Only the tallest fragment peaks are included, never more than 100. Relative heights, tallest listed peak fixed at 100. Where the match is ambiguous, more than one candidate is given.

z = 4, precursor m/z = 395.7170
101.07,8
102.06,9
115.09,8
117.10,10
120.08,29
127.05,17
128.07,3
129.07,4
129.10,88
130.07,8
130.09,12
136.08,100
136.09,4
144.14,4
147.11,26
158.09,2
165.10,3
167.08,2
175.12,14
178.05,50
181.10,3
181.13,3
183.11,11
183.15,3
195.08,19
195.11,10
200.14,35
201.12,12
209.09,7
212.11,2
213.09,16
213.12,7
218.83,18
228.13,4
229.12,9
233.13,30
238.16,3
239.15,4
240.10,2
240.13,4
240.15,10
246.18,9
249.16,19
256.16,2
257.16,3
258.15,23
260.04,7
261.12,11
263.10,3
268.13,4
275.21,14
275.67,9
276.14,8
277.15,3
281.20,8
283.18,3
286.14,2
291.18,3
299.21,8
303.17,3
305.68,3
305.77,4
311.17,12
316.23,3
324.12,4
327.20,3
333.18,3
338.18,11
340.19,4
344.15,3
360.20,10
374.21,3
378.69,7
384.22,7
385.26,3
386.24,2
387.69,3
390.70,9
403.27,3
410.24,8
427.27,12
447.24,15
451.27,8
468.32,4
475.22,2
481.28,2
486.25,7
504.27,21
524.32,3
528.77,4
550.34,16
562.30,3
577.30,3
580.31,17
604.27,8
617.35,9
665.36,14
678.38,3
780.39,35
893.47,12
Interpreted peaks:
| m/z | ion |
|---|---|
| 136.08 | imm. Y |
| 129.10 | y1-H2O |
| 200.14 | b2 |
| 780.39 | y6 |
| 120.08 | imm. F |
| 147.11 | y1 |
| 550.34 | y4 |
| 447.24 | y7(2+) |
| 275.21 | y2 |
| 665.36 | y5 |
| 130.09 | y1-NH3 |
| 893.47 | y7 |
| 427.27 | b4 |
| 183.11 | b2-NH3 |
| 390.70 | y6(2+) |
| 275.67 | y4(2+) |
| 281.20 | b3-H2O |
| 101.07 | imm. Q |
| 299.21 | b3 |
| 410.24 | b4-NH3 |
| 528.77 | y8(2+) |
| 344.15 | int(LDD) |
| 385.26 | y3-H2O |
| 577.30 | y9(2+) |
| 333.18 | y5(2+) |
| 403.27 | y3 |
| 374.21 | int(PYL) |
| 524.32 | b5 |
| 386.24 | y3-NH3 |
Plausible peptides: {"AKVQPYLDDFQKK": "99%"}
Precursor error: -1.1 ppm | Share of listed intensity explained: 47% | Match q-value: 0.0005 | Stretches of unproven order: A1-K2

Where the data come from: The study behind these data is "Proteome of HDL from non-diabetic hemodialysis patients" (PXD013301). The sample originates from Homo sapiens. Experimental condition: material: HDL from plasma; clinical group: healthy control (potential kidney donor). Proteins were digested with trypsin. Which instrument? Q Exactive.